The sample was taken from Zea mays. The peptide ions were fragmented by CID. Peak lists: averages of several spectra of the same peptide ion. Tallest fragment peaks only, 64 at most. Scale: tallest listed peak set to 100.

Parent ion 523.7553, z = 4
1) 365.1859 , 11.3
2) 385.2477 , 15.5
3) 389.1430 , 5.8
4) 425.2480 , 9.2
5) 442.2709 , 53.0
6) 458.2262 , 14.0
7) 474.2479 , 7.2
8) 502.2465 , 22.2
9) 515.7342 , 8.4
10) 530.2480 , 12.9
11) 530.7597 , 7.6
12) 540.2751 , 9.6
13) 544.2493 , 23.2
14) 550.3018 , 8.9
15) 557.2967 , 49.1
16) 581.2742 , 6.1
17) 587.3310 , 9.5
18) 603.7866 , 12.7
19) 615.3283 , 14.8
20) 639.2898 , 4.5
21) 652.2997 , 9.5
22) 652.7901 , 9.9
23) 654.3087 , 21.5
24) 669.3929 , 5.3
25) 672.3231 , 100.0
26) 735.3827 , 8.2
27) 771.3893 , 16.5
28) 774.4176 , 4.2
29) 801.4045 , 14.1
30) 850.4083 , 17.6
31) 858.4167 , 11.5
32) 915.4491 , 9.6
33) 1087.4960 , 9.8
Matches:
1. HNIHLWNN[Deamidated]GFSVDDGPLR 0.98
Modified residues: deamidation on N8
Formula: C93H134N28O28
Calculated mass: 2090.9922 Da
Share of listed intensity explained: 84%
Order taken from the database: N2-I3, P16-R18
Ion assignments: y3 at 385.2477, y4 at 442.2709, y5 at 557.2967, y6 at 672.3231, y7 at 771.3893, y8 at 858.4167, y17+++ at 652.2997, b3 at 365.1859, b4 at 502.2465, b5 at 615.3283, b6 at 801.4045, b7 at 915.4491, b7++ at 458.2262, b8++ at 515.7342, b9 at 1087.4960, b9++ at 544.2493, y4-NH3 at 425.2480, y5-NH3 at 540.2751, y6-H2O at 654.3087, b11-NH3++ at 652.7901, a4 at 474.2479, a5 at 587.3310, internal IHLW at 550.3018